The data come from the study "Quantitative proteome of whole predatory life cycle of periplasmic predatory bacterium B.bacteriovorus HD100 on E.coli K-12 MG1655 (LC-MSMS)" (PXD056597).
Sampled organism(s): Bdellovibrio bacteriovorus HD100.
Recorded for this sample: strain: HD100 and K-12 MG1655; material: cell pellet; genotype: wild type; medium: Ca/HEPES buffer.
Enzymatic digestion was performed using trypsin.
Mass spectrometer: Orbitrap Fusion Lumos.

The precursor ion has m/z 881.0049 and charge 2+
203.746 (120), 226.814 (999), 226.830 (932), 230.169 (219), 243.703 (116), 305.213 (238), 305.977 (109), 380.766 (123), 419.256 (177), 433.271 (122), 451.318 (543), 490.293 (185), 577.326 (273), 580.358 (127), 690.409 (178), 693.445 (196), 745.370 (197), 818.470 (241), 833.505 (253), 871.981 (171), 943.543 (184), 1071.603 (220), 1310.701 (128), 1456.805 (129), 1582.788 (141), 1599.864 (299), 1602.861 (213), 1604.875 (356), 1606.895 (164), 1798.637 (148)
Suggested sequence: [TMTpro]-NASIQSYLEK[TMTpro] 99%
Chemical formula: C66[13C]14H131N15[15N]4O24
Calculated monoisotopic mass: 1759.9965 Da
Precursor mass error: -0.7 ppm
Explained intensity: 36%
Backbone bonds with an ion: 8 of 9
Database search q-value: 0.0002
Taxon: Bdellovibrio bacteriovorus
Measured neutral mass: 1759.995 Da
Residues whose order the peaks leave open: S6-Y7
Peaks accounted for:
305.213  intact tag
419.256  b1
451.318  y1
490.293  b2
577.326  b3
580.358  y2
690.409  b4
693.445  y3
818.470  b5
943.543  y5
1071.603  y6
1310.701  b9